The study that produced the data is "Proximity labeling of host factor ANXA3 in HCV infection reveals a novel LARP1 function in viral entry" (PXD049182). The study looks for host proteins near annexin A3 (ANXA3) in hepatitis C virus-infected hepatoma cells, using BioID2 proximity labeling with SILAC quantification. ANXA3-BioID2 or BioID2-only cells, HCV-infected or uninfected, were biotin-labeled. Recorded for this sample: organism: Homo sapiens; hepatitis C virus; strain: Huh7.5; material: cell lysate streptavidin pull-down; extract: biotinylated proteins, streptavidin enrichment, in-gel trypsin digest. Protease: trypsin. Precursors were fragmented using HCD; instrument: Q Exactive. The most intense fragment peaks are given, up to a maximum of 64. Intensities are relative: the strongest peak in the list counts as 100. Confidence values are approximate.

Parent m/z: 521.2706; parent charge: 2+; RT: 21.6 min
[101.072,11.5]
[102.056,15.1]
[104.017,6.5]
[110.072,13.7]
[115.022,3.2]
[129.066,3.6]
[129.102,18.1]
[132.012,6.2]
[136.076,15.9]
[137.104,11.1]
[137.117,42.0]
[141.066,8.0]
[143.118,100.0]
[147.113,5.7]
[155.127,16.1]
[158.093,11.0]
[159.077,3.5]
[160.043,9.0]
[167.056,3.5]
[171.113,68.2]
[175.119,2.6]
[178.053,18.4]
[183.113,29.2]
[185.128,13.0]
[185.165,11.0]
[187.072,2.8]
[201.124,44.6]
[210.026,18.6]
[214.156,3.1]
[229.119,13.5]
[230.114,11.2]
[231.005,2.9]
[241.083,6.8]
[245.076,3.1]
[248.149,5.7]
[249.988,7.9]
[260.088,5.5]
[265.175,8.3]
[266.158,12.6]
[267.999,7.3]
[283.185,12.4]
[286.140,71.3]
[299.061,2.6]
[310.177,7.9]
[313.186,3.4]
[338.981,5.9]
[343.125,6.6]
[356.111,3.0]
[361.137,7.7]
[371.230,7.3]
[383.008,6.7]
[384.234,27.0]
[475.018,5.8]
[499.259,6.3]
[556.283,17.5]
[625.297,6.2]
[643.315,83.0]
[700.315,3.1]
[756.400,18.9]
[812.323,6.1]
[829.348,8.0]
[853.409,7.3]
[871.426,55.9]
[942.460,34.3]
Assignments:
- y1, 155.127
- y2, 283.185
- y3, 384.234
- y4, 499.259
- y5, 556.283
- y6, 643.315
- y7, 756.400
- y8, 871.426
- y9, 942.460
- b2, 171.113
- b3, 286.140
- y1-H2O, 137.117
- y2-H2O, 265.175
- y2-NH3, 266.158
- y8-H2O, 853.409
- a2, 143.118
- int AD-CO, 159.077
- int IS-H2O, 183.113
- int AD, 187.072
- int IS, 201.124
- int DI, 229.119
- int TQ, 230.114
- int SGD, 260.088
- int SGDT, 361.137
- Imm-Q, 101.072
Suggested sequence: VADISGDTQK[Label:13C(6)15N(2)], probability 99%
Formula: C36[13C]6H72N10[15N]2O18 | Theoretical neutral mass: 1040.5230 Da | Error: +3.5 ppm | Matched intensity: 70% | Bonds covered: 9 of 9 | Source protein: Staphylococcal nuclease domain-containing protein 1 (SND1, Q7KZF4) | Position in protein: 504-513 | Residues the ladder does not order: none